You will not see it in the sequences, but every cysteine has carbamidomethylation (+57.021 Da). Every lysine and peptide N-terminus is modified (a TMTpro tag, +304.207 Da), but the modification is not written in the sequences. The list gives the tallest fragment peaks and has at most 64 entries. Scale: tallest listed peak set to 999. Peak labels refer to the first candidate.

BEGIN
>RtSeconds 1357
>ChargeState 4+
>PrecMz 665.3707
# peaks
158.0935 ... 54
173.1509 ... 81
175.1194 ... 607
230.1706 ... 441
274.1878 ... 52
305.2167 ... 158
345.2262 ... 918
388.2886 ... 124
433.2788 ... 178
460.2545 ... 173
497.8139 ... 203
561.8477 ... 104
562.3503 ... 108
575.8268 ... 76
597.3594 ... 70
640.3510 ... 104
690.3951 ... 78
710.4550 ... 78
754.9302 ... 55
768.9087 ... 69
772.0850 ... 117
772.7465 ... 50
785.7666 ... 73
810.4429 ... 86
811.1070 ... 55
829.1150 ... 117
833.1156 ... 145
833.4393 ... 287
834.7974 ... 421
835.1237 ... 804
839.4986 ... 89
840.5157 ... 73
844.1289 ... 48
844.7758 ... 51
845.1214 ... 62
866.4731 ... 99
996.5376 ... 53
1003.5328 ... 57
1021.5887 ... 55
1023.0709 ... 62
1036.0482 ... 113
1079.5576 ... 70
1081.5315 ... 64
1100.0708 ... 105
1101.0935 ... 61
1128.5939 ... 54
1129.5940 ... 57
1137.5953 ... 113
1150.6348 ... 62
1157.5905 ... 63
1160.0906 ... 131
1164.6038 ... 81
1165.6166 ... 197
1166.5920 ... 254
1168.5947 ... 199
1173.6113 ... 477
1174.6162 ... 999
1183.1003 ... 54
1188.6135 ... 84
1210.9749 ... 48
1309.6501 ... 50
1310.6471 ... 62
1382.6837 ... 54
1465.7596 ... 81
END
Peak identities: 175.1194 y_1 +R, 274.1878 y_2 +V, 345.2262 y_3 +A, 460.2545 y_4 +D, 1021.5887 y_6 +KE, 1150.6348 y_7 +E, 575.8268 y_7 2+, 640.3510 y_8 2+ +E, 1465.7596 y_10 +GE, 768.9087 y_11 2+ +A, 433.2788 b_1 +Q, 497.8139 b_3 2+ +KE, 561.8477 b_4 2+ +Q, 597.3594 b_5 2+ +A, 690.3951 b_7 2+ +GE, 772.0850 b_12 3+, 158.0935 y_1-NH3, 810.4429 b_9-H2O 2+, 305.2167 intact tag, 562.3503 b_4 2+ iso1
Potential peptides:
1. QKEQAGEEEKEDAVR [almost certain, 99%]
Cleavages seen: 11 of 14
Taxon: Mus musculus
Observed mass: 2657.454 Da
Residues the ladder does not order: K2-E3, G6-E7, K10-E11

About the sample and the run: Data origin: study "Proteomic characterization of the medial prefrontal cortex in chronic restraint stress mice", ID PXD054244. The sample was obtained from Mus musculus. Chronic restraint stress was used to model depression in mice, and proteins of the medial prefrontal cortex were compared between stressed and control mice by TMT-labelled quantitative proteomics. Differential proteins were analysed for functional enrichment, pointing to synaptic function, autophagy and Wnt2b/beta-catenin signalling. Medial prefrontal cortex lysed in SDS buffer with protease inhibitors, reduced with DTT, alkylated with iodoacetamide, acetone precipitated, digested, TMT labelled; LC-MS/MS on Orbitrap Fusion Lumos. Sample conditions: material: medial prefrontal cortex. enzyme=trypsin. Measured on Orbitrap Fusion Lumos.